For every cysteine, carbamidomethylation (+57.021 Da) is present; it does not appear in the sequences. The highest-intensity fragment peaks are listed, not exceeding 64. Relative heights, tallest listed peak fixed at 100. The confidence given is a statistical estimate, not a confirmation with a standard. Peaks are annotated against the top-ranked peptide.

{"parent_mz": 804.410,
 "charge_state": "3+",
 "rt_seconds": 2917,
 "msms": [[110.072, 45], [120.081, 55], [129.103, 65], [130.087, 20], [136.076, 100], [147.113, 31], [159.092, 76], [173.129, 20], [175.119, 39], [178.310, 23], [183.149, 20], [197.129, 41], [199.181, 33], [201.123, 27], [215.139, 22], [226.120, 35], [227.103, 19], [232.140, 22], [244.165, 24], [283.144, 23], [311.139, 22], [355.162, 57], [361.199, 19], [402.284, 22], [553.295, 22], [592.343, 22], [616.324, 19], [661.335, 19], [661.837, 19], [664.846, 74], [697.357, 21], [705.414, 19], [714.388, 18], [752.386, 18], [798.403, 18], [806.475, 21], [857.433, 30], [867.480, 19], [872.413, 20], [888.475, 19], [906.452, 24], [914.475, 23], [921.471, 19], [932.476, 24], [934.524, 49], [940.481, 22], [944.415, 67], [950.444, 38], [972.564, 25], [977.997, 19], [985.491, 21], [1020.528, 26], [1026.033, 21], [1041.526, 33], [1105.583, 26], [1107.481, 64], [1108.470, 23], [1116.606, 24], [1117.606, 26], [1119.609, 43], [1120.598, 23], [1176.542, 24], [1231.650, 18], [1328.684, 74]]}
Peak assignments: {"immonium F": 120.081, "y1-H2O": 129.103, "y1-NH3": 130.087, "immonium Y": 136.076, "y1": 147.113, "b4-H2O": 355.162, "y3": 402.284, "y11^2": 616.324, "y12^2": 664.846, "y13^2": 714.388, "p-H2O^3": 798.403, "y8-H2O": 914.475, "y8": 932.476, "y10": 1116.606, "y10 iso1": 1117.606, "y11": 1231.650, "y12": 1328.684}
Suggested sequence: DGISYTFSIVPN[Deamidated]ALGKDDDVRK (90%)
Modifications: deamidation on N12; Molecular formula: C106H167N27O37; Matched intensity: 34%; Backbone bonds with an ion: 7 of 21; Residues the ladder does not order: D1-I9, A13-L14, G15-D19, V20-R21

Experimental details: Digest: trypsin. The instrument was Orbitrap Fusion Lumos, and the fragmentation method was HCD.